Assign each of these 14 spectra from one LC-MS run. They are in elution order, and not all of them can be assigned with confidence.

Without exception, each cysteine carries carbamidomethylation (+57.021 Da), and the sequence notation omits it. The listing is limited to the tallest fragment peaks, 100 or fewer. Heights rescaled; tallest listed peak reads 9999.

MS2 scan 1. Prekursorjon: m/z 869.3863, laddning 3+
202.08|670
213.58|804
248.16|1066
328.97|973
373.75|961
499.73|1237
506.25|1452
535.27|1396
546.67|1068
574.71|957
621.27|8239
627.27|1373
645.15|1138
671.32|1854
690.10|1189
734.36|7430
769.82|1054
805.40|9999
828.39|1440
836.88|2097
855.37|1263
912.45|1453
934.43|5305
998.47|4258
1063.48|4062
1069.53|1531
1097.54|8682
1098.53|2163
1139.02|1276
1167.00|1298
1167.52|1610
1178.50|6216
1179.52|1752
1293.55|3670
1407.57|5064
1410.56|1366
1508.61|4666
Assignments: {"248.16": "y2 +TK", "506.25": "y4 +EE", "621.27": "y5 +D", "734.36": "y6 +L", "805.40": "y7 +A", "934.43": "y8 +E", "1063.48": "y9 +E", "1178.50": "y10 +D", "1293.55": "y11 +D", "855.37": "y15²⁺", "1139.02": "y20²⁺", "1167.52": "y21²⁺ +G", "671.32": "b7", "998.47": "b10 +PET", "499.73": "b10²⁺", "1097.54": "b11 +V", "202.08": "int SN"}
First choice: ASNGNARPETVTN(deam)DDEEALDEETK [0.80] / ASNGNARPETVTNDDEEALDEETK via the M+1 peak [0.20]
Deamidation and a 13C precursor both add about 1 Da.

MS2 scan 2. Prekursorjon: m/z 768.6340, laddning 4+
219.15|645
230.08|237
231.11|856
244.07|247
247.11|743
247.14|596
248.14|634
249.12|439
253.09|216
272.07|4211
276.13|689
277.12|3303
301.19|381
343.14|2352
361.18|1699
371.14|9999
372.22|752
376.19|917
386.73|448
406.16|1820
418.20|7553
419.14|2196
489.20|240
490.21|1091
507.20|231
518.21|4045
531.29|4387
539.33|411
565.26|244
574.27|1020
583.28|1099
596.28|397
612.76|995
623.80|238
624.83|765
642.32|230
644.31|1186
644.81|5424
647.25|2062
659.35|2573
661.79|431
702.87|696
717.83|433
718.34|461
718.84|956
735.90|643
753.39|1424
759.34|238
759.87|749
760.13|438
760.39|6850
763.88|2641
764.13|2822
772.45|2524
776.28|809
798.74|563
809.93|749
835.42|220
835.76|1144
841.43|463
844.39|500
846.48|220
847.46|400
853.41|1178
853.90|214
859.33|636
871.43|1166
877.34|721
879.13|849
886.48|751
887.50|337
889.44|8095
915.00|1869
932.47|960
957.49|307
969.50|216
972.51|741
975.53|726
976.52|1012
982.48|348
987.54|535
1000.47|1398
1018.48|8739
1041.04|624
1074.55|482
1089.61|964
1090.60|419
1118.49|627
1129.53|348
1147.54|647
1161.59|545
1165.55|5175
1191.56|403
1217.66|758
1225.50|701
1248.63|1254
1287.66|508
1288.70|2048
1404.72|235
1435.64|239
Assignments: {"372.22": "y3 +PQK", "772.45": "y6 +PFR", "386.73": "y6²⁺", "886.48": "y7 +N", "987.54": "y8 +T", "1074.55": "y9 +S", "1161.59": "y10 +S", "1248.63": "y11 +S", "624.83": "y11²⁺", "1404.72": "y13 +GV", "702.87": "y13²⁺", "753.39": "y14²⁺ +T", "809.93": "y15²⁺ +L", "915.00": "y17²⁺ +PL", "972.51": "y18²⁺ +D", "1041.04": "y19²⁺ +H", "798.74": "y22³⁺ +NAQ", "841.43": "y23³⁺ +Q", "879.13": "y24³⁺ +L", "932.47": "y25³⁺ +C", "277.12": "b2 +Q(deam)F", "419.14": "b3-H2O", "1225.50": "b10-H2O", "661.79": "b11-H2O²⁺", "1435.64": "b12-H2O", "853.90": "b15-H2O²⁺", "249.12": "a2", "764.13": "prec-H2O⁴⁺"}
First choice: Q(deam)FCLQNAQHDPLLTGVSSSTNPFRPQK [0.45] / QFCLQNAQHDPLLTGVSSSTNPFRPQK via the M+1 peak [0.20] / QFCLQN(deam)AQHDPLLTGVSSSTNPFRPQK [0.15] / QFCLQ(deam)NAQHDPLLTGVSSSTNPFRPQK [0.10]

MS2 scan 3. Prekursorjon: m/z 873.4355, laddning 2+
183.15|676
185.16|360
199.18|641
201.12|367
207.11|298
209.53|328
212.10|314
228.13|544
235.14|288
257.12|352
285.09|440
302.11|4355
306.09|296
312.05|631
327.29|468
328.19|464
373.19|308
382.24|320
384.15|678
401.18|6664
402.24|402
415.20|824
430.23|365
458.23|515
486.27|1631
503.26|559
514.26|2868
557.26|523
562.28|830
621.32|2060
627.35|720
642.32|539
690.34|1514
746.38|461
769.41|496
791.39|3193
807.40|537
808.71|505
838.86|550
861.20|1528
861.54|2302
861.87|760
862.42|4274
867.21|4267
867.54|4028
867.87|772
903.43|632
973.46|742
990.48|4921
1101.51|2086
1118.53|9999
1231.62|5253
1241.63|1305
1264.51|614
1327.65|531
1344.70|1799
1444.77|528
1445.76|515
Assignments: {"402.24": "y3 +LNR", "562.28": "y4 +C", "690.34": "y5 +Q", "791.39": "y6 +T", "862.42": "y7 +A", "990.48": "y8 +Q", "1118.53": "y9 +Q", "1231.62": "y10 +I", "1344.70": "y11 +L", "302.11": "b2 +WD", "401.18": "b3 +V", "514.26": "b4 +L", "627.35": "b5 +I", "973.46": "y8-NH3", "1101.51": "y9-NH3", "373.19": "a3", "486.27": "a4", "228.13": "int LN", "328.19": "int DVL"}
First choice: WDVLIQQATQCLNR via the M+1 peak [0.90]
Cleavages seen: 10 of 13

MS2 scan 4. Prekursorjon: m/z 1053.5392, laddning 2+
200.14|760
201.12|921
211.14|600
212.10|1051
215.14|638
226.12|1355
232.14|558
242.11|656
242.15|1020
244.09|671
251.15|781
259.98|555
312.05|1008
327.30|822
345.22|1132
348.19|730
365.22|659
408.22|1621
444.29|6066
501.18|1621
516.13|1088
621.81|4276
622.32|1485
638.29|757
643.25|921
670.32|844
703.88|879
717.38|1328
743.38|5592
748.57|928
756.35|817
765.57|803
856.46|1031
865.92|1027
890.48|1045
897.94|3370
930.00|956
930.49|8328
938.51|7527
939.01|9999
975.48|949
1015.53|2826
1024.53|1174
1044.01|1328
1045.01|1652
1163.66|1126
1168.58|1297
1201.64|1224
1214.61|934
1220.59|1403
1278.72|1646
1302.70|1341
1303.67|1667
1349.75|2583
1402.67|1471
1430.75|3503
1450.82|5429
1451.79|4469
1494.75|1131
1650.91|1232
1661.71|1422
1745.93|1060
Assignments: {"345.22": "y3 +VAR", "444.29": "y4 +V", "1278.72": "y11", "1349.75": "y12 +A", "1450.82": "y13 +T", "1650.91": "y15 +SI", "938.51": "y17²⁺ +PQ", "756.35": "b7", "930.49": "b17²⁺", "717.38": "y13-NH3²⁺", "930.00": "y17-NH3²⁺", "939.01": "y17²⁺ iso1"}
First choice: NDPQSITADDLHQLLVVAR via the M+1 peak [0.60] / NDPQ(deam)SITADDLHQLLVVAR [0.25] / anything else [0.15]
Deamidation and a 13C precursor both add about 1 Da.

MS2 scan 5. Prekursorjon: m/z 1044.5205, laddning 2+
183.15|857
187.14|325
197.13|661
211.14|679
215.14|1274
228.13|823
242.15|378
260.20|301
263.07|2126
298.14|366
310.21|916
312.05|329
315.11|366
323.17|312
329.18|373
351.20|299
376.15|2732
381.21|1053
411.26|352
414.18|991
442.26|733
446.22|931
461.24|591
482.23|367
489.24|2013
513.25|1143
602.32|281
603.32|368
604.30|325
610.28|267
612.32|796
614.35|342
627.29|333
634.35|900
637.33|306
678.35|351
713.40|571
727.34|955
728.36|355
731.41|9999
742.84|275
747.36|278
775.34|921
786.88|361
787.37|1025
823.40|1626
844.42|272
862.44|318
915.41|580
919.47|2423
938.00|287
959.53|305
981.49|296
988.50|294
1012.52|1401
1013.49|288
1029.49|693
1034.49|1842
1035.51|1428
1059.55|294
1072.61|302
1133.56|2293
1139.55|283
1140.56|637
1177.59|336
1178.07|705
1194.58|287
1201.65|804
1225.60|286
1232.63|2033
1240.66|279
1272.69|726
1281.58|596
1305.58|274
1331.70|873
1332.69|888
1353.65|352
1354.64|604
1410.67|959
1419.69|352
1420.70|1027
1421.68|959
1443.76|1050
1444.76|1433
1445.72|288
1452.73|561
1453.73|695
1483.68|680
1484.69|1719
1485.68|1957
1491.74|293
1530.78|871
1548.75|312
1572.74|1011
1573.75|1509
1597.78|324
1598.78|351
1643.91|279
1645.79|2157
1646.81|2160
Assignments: {"381.21": "y3 +SFK", "634.35": "y6 +PGV", "731.41": "y7 +P", "862.44": "y8 +M", "919.47": "y9 +G", "1034.49": "y10 +D", "1133.56": "y11 +V", "1232.63": "y12 +V", "1331.70": "y13 +V", "1491.74": "y14 +C", "1548.75": "y15 +G", "1645.79": "y16 +P", "823.40": "y16²⁺", "215.14": "b2 +IT", "442.26": "b4 +IN", "1453.73": "b14", "713.40": "y7-H2O", "197.13": "b2-H2O", "310.21": "b3-H2O", "187.14": "a2", "1035.51": "prec-NH3²⁺", "315.11": "int PGC", "329.18": "int TIN", "351.20": "int PPGV", "414.18": "int PGCV", "513.25": "int PGCVV", "612.32": "int PGCVVV", "1332.69": "y13 iso1"}
First choice: ITINPGCVVVDGMPPGVSFK via the M+1 peak [0.80] / ITIN(deam)PGCVVVDGMPPGVSFK [0.10]
Deamidation and a 13C precursor both add about 1 Da.

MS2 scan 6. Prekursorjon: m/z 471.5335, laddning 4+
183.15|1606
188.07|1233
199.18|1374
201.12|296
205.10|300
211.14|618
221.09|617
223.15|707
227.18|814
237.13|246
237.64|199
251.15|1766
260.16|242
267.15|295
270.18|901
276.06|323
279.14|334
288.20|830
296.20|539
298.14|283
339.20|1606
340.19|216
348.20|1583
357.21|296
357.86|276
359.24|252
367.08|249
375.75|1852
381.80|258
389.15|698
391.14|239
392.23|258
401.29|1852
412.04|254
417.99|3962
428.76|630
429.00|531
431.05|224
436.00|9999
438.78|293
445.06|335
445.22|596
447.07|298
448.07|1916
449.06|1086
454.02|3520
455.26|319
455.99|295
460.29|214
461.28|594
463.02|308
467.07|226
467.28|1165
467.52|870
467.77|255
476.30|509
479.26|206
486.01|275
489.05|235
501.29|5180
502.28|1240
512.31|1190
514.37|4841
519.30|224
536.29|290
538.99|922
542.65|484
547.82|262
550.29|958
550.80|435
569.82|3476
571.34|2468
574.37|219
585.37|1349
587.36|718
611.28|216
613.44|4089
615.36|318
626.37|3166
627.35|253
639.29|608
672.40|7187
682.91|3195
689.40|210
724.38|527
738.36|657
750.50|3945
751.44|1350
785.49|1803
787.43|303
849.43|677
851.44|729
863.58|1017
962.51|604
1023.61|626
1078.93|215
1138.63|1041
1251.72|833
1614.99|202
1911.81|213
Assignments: {"288.20": "y2 +IR", "401.29": "y3 +L", "514.37": "y4 +L", "613.44": "y5 +V", "750.50": "y6 +H", "375.75": "y6²⁺", "863.58": "y7 +I", "1023.61": "y8 +C", "512.31": "y8²⁺", "1138.63": "y9 +D", "569.82": "y9²⁺", "1251.72": "y10 +L", "626.37": "y10²⁺", "682.91": "y11²⁺ +L", "751.44": "y12²⁺ +H", "501.29": "y12³⁺", "538.99": "y13³⁺ +L", "571.34": "y14³⁺ +P", "428.76": "y14⁴⁺", "519.30": "b4", "260.16": "b4²⁺", "251.15": "b2-H2O", "502.28": "b4-NH3", "615.36": "b5-NH3", "467.28": "prec-NH3⁴⁺", "183.15": "int PL-CO", "199.18": "int LL-CO", "211.14": "int PL", "227.18": "int LL", "237.13": "int HV", "276.06": "int DC", "348.20": "int PLH", "389.15": "int LDC", "479.26": "int HLLD", "574.37": "int PLHLL", "689.40": "int PLHLLD", "429.00": "y14⁴⁺ iso1", "467.52": "prec-NH3⁴⁺ iso1"}
First choice: (carb)-KPLHLLDCIHVLLIR [0.99]
Cleavages seen: 13 of 14

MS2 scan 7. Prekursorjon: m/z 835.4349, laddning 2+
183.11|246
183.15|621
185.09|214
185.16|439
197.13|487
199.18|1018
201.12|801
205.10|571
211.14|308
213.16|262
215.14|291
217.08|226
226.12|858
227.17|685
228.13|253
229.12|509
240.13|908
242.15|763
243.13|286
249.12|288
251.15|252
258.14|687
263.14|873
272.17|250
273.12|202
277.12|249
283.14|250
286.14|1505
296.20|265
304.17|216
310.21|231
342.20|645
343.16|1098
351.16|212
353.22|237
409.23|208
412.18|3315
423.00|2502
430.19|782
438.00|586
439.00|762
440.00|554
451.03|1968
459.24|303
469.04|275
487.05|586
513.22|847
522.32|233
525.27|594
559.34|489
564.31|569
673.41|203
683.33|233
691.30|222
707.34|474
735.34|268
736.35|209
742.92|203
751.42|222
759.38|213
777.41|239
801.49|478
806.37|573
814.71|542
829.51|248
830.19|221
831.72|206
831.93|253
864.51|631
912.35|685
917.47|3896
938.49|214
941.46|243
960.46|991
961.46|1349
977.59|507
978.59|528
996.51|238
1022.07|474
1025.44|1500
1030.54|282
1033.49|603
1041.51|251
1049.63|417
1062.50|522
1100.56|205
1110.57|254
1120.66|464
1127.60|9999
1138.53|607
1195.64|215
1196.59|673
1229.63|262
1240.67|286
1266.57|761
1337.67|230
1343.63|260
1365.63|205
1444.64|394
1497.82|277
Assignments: {"707.34": "y6", "917.47": "y8 +PL", "459.24": "y8²⁺", "1030.54": "y9 +L", "1127.60": "y10 +P", "564.31": "y10²⁺", "1497.82": "y14", "286.14": "b2 +(carb)-EL", "343.16": "b3 +G", "430.19": "b4 +S", "1110.57": "y10-NH3", "412.18": "b4-H2O", "525.27": "b5-H2O", "258.14": "a2"}
First choice: (carb)-ELGSLPLPLSTSEQR [0.99]
Cleavages seen: 8 of 14

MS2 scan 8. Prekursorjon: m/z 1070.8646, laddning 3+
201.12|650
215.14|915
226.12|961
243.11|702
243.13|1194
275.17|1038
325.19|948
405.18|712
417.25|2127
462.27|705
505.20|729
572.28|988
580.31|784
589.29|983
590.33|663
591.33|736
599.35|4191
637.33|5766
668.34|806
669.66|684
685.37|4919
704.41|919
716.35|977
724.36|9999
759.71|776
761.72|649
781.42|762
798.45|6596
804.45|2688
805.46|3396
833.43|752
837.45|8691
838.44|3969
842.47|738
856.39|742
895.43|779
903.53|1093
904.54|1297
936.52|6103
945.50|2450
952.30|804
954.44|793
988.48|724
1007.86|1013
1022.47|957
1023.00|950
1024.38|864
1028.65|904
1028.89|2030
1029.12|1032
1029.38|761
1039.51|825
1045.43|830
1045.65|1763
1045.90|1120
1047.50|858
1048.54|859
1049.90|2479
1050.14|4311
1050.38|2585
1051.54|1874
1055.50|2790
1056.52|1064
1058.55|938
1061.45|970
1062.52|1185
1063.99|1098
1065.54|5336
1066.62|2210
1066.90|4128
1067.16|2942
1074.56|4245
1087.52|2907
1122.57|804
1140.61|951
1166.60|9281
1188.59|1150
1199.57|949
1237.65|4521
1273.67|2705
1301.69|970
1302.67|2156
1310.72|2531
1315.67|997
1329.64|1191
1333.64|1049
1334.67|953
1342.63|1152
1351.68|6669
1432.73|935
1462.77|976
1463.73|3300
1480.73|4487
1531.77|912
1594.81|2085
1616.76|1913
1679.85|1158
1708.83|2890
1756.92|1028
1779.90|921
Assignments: {"417.25": "y3 +LER", "580.31": "y4 +Y", "637.33": "y5 +G", "724.36": "y6 +S", "837.45": "y7 +L", "936.52": "y8 +V", "1065.54": "y9 +E", "1166.60": "y10 +T", "1237.65": "y11 +A", "1351.68": "y12 +N", "1480.73": "y13 +E", "1708.83": "y15 +DL", "1779.90": "y16 +A", "572.28": "b5", "685.37": "b6 +I", "798.45": "b7 +I", "945.50": "b8 +F", "1074.56": "b9 +E", "1188.59": "b10 +N", "1616.76": "b14", "1022.47": "b18²⁺", "1048.54": "y9-NH3", "1334.67": "y12-NH3", "226.12": "b2-NH3", "668.34": "b6-NH3", "781.42": "b7-NH3", "1063.99": "b19-H2O²⁺", "201.12": "int SI", "215.14": "int LE-CO", "243.11": "int NQ", "243.13": "int LE", "505.20": "int FENN"}
First choice: KNNQSIIFENNQADLENATEVLSGYLER via the M+1 peak [0.85] / anything else [0.15]
Cleavages seen: 20 of 27

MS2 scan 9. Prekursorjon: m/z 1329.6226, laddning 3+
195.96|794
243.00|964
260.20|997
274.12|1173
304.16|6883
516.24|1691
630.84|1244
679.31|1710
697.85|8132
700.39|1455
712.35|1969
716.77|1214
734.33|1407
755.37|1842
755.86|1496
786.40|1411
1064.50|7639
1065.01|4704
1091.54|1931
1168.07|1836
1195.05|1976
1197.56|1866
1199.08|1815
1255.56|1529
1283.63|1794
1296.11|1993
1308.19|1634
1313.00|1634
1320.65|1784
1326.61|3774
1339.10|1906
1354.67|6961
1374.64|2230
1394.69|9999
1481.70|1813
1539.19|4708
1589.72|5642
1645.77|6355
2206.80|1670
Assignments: {"304.16": "y2 +ER", "516.24": "y4 +PD", "712.35": "y6 +PV", "1394.69": "y12", "697.85": "y12²⁺", "755.37": "y13²⁺ +D", "1064.50": "y18²⁺", "1339.10": "y23²⁺", "1374.64": "y24²⁺ +A", "1539.19": "y27²⁺ +NSQ", "1589.72": "y28²⁺ +T", "679.31": "b6-NH3"}
First choice: STFFNVLTNSQASAEN(deam)FPFCTIDPNESRVPVPDER [0.60] / STFFNVLTN(deam)SQASAENFPFCTIDPNESRVPVPDER [0.20] / anything else [0.20]
The peaks do not settle the modification site.

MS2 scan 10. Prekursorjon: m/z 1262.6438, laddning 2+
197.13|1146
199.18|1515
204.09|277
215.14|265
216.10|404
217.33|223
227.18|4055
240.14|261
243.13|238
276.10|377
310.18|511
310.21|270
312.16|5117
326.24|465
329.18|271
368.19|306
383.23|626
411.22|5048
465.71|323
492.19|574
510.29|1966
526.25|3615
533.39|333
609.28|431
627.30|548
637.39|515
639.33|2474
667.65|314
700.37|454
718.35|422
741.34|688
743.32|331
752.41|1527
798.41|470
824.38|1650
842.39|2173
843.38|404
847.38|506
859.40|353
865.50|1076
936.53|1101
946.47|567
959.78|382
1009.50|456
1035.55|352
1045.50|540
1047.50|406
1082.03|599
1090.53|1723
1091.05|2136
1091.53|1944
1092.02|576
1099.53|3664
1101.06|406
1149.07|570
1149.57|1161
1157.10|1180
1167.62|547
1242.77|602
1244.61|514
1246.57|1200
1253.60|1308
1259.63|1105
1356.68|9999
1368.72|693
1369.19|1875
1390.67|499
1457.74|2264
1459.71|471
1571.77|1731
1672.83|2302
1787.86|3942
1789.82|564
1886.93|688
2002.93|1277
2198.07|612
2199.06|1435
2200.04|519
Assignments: {"310.18": "y2 +YK", "411.22": "y3 +T", "510.29": "y4 +V", "639.33": "y5 +E", "752.41": "y6 +L", "865.50": "y7 +L", "936.53": "y8 +A", "1259.63": "y10 +CY", "1356.68": "y11 +P", "1457.74": "y12 +T", "1571.77": "y13 +N", "1672.83": "y14 +T", "1787.86": "y15 +D", "1886.93": "y16 +V", "2198.07": "y19 +PVD", "1099.53": "y19²⁺", "1149.07": "y20²⁺ +V", "227.18": "b2 +LL", "326.24": "b3 +V", "637.39": "b6 +PVD", "1167.62": "b11", "1090.53": "y19-H2O²⁺", "199.18": "a2", "197.13": "int VP", "215.14": "int LE-CO", "216.10": "int TN", "243.13": "int LE", "310.21": "int LVP", "312.16": "int PVD", "492.19": "int PCYA", "526.25": "int PVDVD", "627.30": "int PVDVDT", "718.35": "int PCYALL", "1149.57": "y20²⁺ iso1", "2199.06": "y19 iso1"}
First choice: LLVPVDVDTNTPCYALLEVTYK via the M+1 peak [0.90]
Cleavages seen: 16 of 21

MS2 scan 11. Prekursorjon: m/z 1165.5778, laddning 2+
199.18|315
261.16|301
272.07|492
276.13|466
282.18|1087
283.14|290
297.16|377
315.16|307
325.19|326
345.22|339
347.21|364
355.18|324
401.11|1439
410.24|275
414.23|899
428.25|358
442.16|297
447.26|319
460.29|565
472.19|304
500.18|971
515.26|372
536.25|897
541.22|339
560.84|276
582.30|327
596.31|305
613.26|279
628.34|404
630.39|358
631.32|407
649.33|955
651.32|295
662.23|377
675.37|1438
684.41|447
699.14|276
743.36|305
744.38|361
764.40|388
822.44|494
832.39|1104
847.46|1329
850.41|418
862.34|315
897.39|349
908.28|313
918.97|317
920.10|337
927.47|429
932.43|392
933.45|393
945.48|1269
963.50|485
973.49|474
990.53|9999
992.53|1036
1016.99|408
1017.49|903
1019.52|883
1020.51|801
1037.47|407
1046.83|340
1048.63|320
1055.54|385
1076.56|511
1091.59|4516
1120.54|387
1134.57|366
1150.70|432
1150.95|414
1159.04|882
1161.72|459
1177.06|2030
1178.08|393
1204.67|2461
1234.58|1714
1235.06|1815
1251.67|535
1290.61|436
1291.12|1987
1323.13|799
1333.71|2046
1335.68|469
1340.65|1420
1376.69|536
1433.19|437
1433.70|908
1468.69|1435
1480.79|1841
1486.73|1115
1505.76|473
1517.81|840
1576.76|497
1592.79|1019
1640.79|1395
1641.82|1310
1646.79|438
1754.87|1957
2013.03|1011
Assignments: {"347.21": "y3 +TAR", "460.29": "y4 +L", "675.37": "y6 +SQ", "822.44": "y7 +F", "990.53": "y9 +PA", "1091.59": "y10 +T", "1204.67": "y11 +L", "1333.71": "y12 +E", "1480.79": "y13 +F", "1640.79": "y14 +C", "1754.87": "y15 +N", "447.26": "b4", "933.45": "y16-H2O²⁺", "282.18": "b3-H2O", "414.23": "int QLTA"}
First choice: VSLFQ(deam)NCFELTPAFSQLTAR [0.50] / VSLFQNCFELTPAFSQLTAR via the M+1 peak [0.45]
Deamidation and a 13C precursor both add about 1 Da.

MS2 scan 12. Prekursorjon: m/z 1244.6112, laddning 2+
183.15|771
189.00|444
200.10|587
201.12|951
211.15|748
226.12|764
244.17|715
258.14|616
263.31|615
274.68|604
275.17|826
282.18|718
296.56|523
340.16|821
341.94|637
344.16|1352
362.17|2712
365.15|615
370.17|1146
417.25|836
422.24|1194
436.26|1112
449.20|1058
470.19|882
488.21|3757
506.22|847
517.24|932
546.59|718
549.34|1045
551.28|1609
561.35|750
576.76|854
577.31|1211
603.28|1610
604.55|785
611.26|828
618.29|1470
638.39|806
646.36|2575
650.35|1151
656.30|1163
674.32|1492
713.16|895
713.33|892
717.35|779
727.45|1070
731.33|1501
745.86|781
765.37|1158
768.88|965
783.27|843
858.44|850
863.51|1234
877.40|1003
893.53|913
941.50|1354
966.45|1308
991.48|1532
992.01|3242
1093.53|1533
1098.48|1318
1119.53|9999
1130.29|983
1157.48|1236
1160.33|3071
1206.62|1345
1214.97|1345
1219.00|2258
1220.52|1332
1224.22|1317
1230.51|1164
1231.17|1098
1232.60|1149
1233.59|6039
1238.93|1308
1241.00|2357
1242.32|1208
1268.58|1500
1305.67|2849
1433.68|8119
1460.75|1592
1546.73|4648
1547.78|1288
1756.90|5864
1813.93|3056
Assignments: {"275.17": "y2 +QK", "422.24": "y3 +F", "551.28": "y4 +E", "650.35": "y5 +V", "765.37": "y6 +D", "1119.53": "y9 +PQE", "1233.59": "y10 +N", "1433.68": "y12 +SL", "717.35": "y12²⁺", "1756.90": "y15 +PIL", "1813.93": "y16 +G", "258.14": "y2-NH3", "877.40": "y7-NH3", "226.12": "int GPA", "340.16": "int NPQ", "436.26": "int PAGPI", "470.19": "int PQED", "549.34": "int PAGPIL", "638.39": "int PILSLN"}
First choice: (carb)-ATFSGPAGPILSLNPQEDVEFQK [0.90]
Cleavages seen: 10 of 22

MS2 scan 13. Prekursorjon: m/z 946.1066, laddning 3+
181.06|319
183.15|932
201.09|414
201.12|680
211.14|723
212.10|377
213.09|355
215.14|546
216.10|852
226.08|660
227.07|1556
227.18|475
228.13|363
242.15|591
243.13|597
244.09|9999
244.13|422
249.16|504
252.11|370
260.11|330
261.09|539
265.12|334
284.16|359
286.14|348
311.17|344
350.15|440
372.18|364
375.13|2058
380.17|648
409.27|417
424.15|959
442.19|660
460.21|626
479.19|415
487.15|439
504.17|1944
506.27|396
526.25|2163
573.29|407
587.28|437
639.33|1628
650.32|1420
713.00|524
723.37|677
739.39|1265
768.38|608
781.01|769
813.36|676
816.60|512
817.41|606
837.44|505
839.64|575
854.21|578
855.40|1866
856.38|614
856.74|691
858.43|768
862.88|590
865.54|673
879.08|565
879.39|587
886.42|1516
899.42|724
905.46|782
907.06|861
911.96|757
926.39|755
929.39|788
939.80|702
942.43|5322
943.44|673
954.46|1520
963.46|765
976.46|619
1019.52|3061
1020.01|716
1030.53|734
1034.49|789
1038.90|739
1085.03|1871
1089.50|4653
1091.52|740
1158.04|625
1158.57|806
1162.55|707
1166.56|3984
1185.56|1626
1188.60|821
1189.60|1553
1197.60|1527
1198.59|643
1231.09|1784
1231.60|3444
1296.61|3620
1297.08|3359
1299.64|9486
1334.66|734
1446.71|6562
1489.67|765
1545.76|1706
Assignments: {"526.25": "y4", "639.33": "y5 +L", "768.38": "y6 +E", "855.40": "y7 +S", "942.43": "y8 +S", "1089.50": "y9 +F", "1299.64": "y11 +PL", "650.32": "y11²⁺", "1446.71": "y12 +F", "1545.76": "y13 +V", "1019.52": "y17²⁺", "1085.03": "y18²⁺ +M", "1166.56": "y19²⁺ +Y", "1231.09": "y20²⁺ +E", "1296.61": "y21²⁺ +M", "244.09": "b2 +DQ", "375.13": "b3 +M", "504.17": "b4 +E", "1185.56": "y10-NH3", "954.46": "y16-NH3²⁺", "1158.04": "y19-NH3²⁺", "226.08": "b2-H2O", "227.07": "b2-NH3", "487.15": "b4-NH3", "216.10": "a2", "183.15": "int PL-CO", "211.14": "int PL", "215.14": "int EL-CO", "242.15": "int LQ", "243.13": "int EL", "252.11": "int NH", "260.11": "int QM", "261.09": "int ME", "380.17": "int QNH", "424.15": "int MEY", "1231.60": "y20²⁺ iso1"}
First choice: DQMEYMLQNHVFPLFSSELGYMR via the M+1 peak [0.90]
Cleavages seen: 14 of 22

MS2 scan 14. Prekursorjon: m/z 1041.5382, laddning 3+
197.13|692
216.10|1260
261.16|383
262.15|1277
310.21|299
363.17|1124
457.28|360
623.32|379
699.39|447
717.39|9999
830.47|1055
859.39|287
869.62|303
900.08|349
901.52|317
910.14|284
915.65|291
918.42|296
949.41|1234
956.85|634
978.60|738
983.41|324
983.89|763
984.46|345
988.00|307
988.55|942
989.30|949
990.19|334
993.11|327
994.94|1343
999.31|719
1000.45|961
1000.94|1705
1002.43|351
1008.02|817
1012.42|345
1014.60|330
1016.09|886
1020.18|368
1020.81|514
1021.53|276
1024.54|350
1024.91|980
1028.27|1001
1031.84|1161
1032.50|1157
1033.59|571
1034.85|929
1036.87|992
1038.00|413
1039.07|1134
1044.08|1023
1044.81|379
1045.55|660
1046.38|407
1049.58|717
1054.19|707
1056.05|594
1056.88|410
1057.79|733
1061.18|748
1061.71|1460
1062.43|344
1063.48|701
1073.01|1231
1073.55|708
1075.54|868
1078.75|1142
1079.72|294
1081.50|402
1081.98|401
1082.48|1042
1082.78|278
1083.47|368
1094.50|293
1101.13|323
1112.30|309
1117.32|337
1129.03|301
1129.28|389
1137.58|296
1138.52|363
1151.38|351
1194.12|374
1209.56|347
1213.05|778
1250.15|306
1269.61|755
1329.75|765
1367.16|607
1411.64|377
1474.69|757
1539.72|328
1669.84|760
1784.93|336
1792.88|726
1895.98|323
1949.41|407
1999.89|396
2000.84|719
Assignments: {"262.15": "y4²⁺", "717.39": "y6 +PP", "830.47": "y7 +I", "901.52": "y8 +A", "1014.60": "y9 +L", "1329.75": "y12 +PAF", "988.00": "y17²⁺", "1137.58": "y20²⁺ +Q(deam)AV", "1194.12": "y21²⁺ +L", "216.10": "b2 +TN", "363.17": "b3 +F", "623.32": "b5 +FL", "1049.58": "b9", "699.39": "y6-H2O"}
First choice: TNFFLLLQ(deam)AVNSHCFPAFLAIPPTQFK [0.65] / TNFFLLLQAVN(deam)SHCFPAFLAIPPTQFK [0.25] / TNFFLLLQAVNSHCFPAFLAIPPTQFK via the M+1 peak [0.10]

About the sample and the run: The sample material stems from Homo sapiens. Digestion: trypsin. For these spectra the fragmentation method was HCD.